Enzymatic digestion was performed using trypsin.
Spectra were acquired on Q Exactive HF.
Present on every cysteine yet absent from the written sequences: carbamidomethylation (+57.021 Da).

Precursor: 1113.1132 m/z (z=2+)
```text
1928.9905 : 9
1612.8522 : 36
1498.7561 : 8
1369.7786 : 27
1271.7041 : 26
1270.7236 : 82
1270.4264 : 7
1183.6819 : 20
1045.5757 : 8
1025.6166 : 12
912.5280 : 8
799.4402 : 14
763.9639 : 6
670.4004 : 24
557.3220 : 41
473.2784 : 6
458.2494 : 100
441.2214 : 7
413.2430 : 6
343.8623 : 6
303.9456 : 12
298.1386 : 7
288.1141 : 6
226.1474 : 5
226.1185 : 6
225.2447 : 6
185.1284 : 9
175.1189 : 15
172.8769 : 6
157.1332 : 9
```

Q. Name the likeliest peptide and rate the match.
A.
1. ALLDSLNEVSSALLELVPWR - high, 99%

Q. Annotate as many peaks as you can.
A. a2 = 157.1332, y1 = 175.1189, b2 = 185.1284, b4 = 413.2430, y3-NH3 = 441.2214, y3 = 458.2494, y4 = 557.3220, y5 = 670.4004, y6 = 799.4402, y7 = 912.5280, y8 = 1025.6166, y10 = 1183.6819, y11 = 1270.7236, y12 = 1369.7786, y14 = 1612.8522

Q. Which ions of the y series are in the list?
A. y1, y3, y4, y5, y6, y7, y8, y10, y11, y12 and y14.

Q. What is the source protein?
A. Dystonin (DST, Q03001), residues 5774 to 5793.

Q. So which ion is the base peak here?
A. m/z 458.2494 is identified as y3, representing the last 3 residues (PWR), charge 1+.